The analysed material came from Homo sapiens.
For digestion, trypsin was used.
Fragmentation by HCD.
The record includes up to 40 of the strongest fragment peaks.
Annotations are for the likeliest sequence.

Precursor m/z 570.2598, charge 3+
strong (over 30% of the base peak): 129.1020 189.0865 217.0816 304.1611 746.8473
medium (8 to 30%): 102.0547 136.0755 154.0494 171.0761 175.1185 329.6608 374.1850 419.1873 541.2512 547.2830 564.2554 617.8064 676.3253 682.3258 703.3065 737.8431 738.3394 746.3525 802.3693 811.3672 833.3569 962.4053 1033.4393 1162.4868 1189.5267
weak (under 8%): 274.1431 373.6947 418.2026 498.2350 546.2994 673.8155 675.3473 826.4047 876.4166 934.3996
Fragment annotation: {"y1": 175.1185, "y2": 304.1611, "y3": 419.1873, "y4": 547.2830, "y4^2": 274.1431, "y5": 676.3253, "y6^2": 374.1850, "y10^2": 617.8064, "y11^2": 682.3258, "y12^2": 746.8473, "y12^3": 498.2350, "y13^2": 811.3672, "y13^3": 541.2512, "b2": 217.0816, "b7": 833.3569, "b8": 962.4053, "b9": 1033.4393, "b10": 1162.4868, "b12^2": 703.3065, "y5-H2O^2": 329.6608, "y11-NH3^2": 673.8155, "y12-H2O^2": 737.8431, "y12-NH3^2": 738.3394, "y13-H2O^2": 802.3693, "a2": 189.0865, "parent-H2O^3": 564.2554, "imm(E)": 102.0547}
Best candidate: SEEERTTEAEKN[+0.9840]ER
Confidence in the match: high
Not ruled out: none found
Chemical formula: C66H109N21O32
Monoisotopic mass: 1707.7548 Da
Precursor mass error: +1.6 ppm
Matched intensity: 82%
Bonds covered: 11 of 13
Taxon: Homo sapiens
Measured neutral mass: 1707.758 Da
Stretches of unproven order: R5-T7